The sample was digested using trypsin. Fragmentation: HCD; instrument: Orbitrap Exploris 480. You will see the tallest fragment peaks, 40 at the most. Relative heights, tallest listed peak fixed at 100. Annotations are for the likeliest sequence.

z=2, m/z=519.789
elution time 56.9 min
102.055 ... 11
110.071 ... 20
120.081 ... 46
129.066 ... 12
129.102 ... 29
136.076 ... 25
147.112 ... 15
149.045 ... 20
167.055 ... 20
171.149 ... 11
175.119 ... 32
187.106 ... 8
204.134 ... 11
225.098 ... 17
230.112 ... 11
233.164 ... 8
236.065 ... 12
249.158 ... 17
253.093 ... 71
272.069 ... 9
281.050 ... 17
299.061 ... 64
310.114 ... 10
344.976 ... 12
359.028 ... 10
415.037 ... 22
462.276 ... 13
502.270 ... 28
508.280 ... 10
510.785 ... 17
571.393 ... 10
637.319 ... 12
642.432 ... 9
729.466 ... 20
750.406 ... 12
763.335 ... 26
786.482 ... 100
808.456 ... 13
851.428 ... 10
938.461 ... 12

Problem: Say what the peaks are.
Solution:
786.482  y8
253.093  b2
175.119  y1
729.466  y7
110.071  immonium H
510.785  precursor-H2O^2+
225.098  a2
462.276  y9^2+
310.114  b3
571.393  y5
642.432  y6

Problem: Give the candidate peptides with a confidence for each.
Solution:
  DHGSALAVLR	confident

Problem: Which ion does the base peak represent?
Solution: The ion y8 gives the peak at m/z 786.482; it corresponds to the last 8 residues (GSALAVLR), charge 1+.

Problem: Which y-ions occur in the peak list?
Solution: y1, y5, y6, y7, y8 and y9.

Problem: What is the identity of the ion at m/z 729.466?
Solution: The signal at m/z 729.466 corresponds to y7, namely the last 7 residues (SALAVLR), charge 1+.